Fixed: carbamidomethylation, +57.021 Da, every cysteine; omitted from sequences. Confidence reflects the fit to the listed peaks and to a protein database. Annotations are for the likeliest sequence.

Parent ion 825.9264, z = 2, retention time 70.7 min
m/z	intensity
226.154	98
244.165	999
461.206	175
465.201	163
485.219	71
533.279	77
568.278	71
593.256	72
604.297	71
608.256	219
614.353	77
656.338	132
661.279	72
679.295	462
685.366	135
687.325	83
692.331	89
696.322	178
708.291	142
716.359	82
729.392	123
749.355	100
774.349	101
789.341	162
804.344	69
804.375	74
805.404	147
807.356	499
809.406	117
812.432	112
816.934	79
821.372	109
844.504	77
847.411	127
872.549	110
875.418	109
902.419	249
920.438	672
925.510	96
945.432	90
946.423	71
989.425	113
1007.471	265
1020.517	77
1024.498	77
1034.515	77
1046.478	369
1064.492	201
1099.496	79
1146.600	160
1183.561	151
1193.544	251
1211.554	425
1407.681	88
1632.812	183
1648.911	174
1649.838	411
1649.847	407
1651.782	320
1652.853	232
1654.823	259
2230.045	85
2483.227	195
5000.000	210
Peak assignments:
y2-H2O: 226.154
y2: 244.165
b4-H2O: 461.206
internal TYEA: 465.201
b5: 608.256
b6-H2O: 661.279
b6: 679.295
b7-H2O: 789.341
b7: 807.356
y8: 844.504
b8-H2O: 902.419
b8: 920.438
b9: 1007.471
b10-H2O: 1046.478
b10: 1064.492
a11: 1183.561
b11-H2O: 1193.544
b11: 1211.554
b13: 1407.681
Possible identities:
1. DVTYEAQLSGFPVPK - very strong
Modifications: none | Molecular formula: C76H115N17O24 | Error: +4.9 ppm | Matched intensity: 48% | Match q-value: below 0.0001 | Neutral mass: 1649.838 Da | Order not shown by the fragments: D1-E5, P12-V13, P14-K15

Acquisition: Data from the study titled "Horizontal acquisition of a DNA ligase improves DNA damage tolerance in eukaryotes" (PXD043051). The material is from Adineta vaga. Sample details: material: whole animal soluble protein extract. The protease used was trypsin. Data acquired on timsTOF Pro.